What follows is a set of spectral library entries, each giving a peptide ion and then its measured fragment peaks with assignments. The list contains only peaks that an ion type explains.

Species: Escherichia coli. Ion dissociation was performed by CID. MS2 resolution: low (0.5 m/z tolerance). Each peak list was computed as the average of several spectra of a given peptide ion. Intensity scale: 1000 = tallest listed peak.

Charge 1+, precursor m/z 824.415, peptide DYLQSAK
251.10;126 "a2"
279.00;128 "b2"
305.20;247 "y3"
392.10;104 "b3"
415.30;125 "y4-H2O"
416.20;164 "y4-NH3"
433.30;180 "y4"
502.20;42 "b4-H2O"
546.30;241 "y5"
547.30;39 "y5 13C"
589.30;73 "b5-H2O"
607.30;115 "b5"
660.30;119 "b6-H2O"
661.30;44 "b6-H2O 13C"
678.30;118 "b6"
709.40;1000 "y6"
710.30;181 "y6 13C"
806.40;532 "precursor-H2O"
Probability: 99%